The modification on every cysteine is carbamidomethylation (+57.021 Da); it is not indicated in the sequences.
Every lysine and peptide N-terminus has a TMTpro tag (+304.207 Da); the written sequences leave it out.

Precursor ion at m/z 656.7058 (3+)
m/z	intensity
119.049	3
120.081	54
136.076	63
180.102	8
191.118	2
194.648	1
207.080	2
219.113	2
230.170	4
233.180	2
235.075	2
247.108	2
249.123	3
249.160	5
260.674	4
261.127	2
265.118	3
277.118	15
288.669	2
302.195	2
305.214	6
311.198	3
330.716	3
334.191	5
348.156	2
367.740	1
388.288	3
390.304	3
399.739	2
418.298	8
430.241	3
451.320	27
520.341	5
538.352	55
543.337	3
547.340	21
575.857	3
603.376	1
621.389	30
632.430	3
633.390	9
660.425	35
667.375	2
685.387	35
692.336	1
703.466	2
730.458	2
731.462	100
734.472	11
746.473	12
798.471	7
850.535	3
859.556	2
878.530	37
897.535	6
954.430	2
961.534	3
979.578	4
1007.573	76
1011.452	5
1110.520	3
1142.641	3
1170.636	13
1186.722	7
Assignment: LELAFEYLM(ox)SK
Reliability: high
Other candidates: none in contention
Explained intensity: 88%
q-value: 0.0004
Protein match: Sorting nexin-17 (SNX17, A0A9F2QA49)
Neutral mass: 1967.096 Da
Matched peaks:
119.049	3	unassigned
120.081	54	imm. F
136.076	63	imm. Y
180.102	8	unassigned
191.118	2	AF-CO internal
194.648	1	unassigned
207.080	2	M(ox)S-CO internal
219.113	2	AF internal
230.170	4	unassigned
233.180	2	unassigned
235.075	2	M(ox)S internal
247.108	2	unassigned
249.123	3	FE-CO internal
249.160	5	unassigned
260.674	4	y2-H2O++
261.127	2	LM(ox) internal
265.118	3	unassigned
277.118	15	FE internal
288.669	2	unassigned
302.195	2	unassigned
305.214	6	tag ion
311.198	3	unassigned
330.716	3	unassigned
334.191	5	y3-H2O++
348.156	2	AFE internal
367.740	1	y4-CH4SO++
388.288	3	unassigned
390.304	3	a1
399.739	2	y4++
418.298	8	b1
430.241	3	unassigned
451.320	27	y1
520.341	5	y2-H2O
538.352	55	y2
543.337	3	unassigned
547.340	21	b2
575.857	3	unassigned
603.376	1	unassigned
621.389	30	y3-CH4SO
632.430	3	a3
633.390	9	unassigned
660.425	35	b3
667.375	2	y3-H2O
685.387	35	y3
692.336	1	unassigned
703.466	2	a4
730.458	2	unassigned
731.462	100	b4
734.472	11	y4-CH4SO
746.473	12	unassigned
798.471	7	y4
850.535	3	a5
859.556	2	unassigned
878.530	37	b5
897.535	6	y5-CH4SO
954.430	2	unassigned
961.534	3	y5
979.578	4	a6
1007.573	76	b6
1011.452	5	unassigned
1110.520	3	unassigned
1142.641	3	a7
1170.636	13	b7
1186.722	7	unassigned

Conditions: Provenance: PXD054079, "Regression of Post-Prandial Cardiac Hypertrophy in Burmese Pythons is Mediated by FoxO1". Source species: Python bivittatus. The sample: material: heart ventricle tissue; mixed: pooled feeding timepoints (TMT multiplex). Enzyme used for proteolysis: trypsin. Data were collected on Q Exactive HF-X. Multiply charged fragments may be listed at their singly charged m/z, since the data were charge-deconvoluted.